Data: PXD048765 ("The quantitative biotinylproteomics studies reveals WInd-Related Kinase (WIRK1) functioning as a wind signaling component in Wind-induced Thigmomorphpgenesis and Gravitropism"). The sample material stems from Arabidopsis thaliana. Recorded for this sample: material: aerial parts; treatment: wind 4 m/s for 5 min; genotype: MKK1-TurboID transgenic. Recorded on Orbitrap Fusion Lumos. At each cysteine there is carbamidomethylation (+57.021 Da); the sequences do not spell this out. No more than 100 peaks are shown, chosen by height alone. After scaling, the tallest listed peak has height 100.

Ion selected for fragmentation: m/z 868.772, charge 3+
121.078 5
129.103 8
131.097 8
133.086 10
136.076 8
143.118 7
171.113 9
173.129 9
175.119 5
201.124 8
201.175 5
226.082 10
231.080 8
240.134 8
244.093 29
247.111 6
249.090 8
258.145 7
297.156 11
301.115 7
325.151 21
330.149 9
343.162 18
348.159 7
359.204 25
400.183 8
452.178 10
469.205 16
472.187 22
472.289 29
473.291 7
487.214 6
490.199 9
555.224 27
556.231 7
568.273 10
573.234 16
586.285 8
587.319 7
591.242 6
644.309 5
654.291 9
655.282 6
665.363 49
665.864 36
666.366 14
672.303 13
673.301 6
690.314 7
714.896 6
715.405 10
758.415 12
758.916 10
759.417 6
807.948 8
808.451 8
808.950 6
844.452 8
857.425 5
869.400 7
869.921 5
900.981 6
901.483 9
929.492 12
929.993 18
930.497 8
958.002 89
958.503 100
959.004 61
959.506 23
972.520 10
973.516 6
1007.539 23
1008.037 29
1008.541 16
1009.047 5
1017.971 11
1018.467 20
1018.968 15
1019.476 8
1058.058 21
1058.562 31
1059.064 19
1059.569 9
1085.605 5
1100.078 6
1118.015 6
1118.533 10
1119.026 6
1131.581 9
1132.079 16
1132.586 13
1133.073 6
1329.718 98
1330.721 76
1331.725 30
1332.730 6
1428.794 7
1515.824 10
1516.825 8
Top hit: ENVM(ox)TVGGGEVSVPFLQEKDIPSR
Certainty: 0.99
Modified residues: oxidation on M4 | Molecular formula: C112H182N30O39S | Calculated monoisotopic mass: 2603.2901 Da | Cleavages seen: 19 of 23 | From protein: Protein DNA-DAMAGE INDUCIBLE 1 (DDI1, Q1EBV4) | Location: 304-327 | Species: Arabidopsis thaliana
Explained peaks:
958.503,y18(2+) 13C
1329.718,y11
958.002,y18(2+)
1330.721,y11 13C
959.004,y18(2+) 13C2
665.363,y11(2+)
665.864,y11(2+) 13C
1058.562,y20(2+) 13C
1331.725,y11 13C2
244.093,b2
472.289,y4
1008.037,y19(2+) 13C
359.204,y3
959.506,y18(2+) 13C3
1007.539,y19(2+)
472.187,b4-H2O
1058.058,y20(2+)
325.151,b3-H2O
1059.064,y20(2+) 13C2
929.993,y17(2+) 13C
343.162,b3
1008.541,y19(2+) 13C2
1132.079,y21(2+) 13C
573.234,b5-H2O
666.366,y11(2+) 13C2
672.303,b6-H2O
1132.586,y21(2+) 13C2
929.492,y17(2+)
758.415,y13(2+)
1515.824,y13
758.916,y13(2+) 13C
972.520,y8
715.405,y6
226.082,b2-H2O
330.149,int. VM(ox)T-H2O
1131.581,y21(2+)
1059.569,y20(2+) 13C3
901.483,y16(2+) 13C
173.129,int. TV-CO
490.199,b4
808.451,y14(2+) 13C
1516.825,y13 13C
930.497,y17(2+) 13C2
844.452,y7
249.090,int. M(ox)T
201.124,int. TV
231.080,int. M(ox)T-H2O
807.948,y14(2+)
240.134,int. EK-H2O
258.145,int. EK
473.291,y4 13C
587.319,y5
301.115,int. GGGE
690.314,b6
348.159,int. VM(ox)T
1428.794,y12
1332.730,y11 13C3
591.242,b5
247.111,int. VM(ox)
900.981,y16(2+)
973.516,y8 13C
808.950,y14(2+) 13C2
673.301,b6-H2O 13C
1133.073,y21(2+) 13C3
714.896,y12(2+)
759.417,y13(2+) 13C2
1009.047,y19(2+) 13C3
175.119,y1
1085.605,y9